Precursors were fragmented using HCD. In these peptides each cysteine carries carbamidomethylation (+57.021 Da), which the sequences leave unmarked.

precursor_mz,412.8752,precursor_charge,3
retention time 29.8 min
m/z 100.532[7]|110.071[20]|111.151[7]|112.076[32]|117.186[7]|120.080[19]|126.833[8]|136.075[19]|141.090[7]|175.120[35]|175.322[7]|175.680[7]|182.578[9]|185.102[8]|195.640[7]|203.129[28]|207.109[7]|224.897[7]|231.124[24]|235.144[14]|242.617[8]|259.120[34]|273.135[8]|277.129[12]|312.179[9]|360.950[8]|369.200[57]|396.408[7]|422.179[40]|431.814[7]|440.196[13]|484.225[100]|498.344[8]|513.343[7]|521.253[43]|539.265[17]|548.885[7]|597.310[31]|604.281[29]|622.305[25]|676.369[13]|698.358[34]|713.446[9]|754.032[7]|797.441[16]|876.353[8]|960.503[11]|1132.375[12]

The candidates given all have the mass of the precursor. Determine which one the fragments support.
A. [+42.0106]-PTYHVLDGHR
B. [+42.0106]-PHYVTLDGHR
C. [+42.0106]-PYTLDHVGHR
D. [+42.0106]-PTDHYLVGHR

Answer: B, [+42.0106]-PHYVTLDGHR. Counting the matched b and y ions gives 7 for A, 13 for B, 4 for C and 4 for D.

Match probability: 0.99
Labelled peaks: y1 +R 175.120, y2 +H 312.179, y3 +G 369.200, y3^2 185.102, y4 +D 484.225, y4^2 242.617, y5 +L 597.310, y6 +T 698.358, y7 +V 797.441, y8 +Y 960.503, b2 +[+42.0106]-PH 277.129, b3 +Y 440.196, b4 +V 539.265, b2-18 259.120, b3-18 422.179, b4-18 521.253, b5-18 622.305, a1 112.076, H immonium 110.071, Y immonium 136.075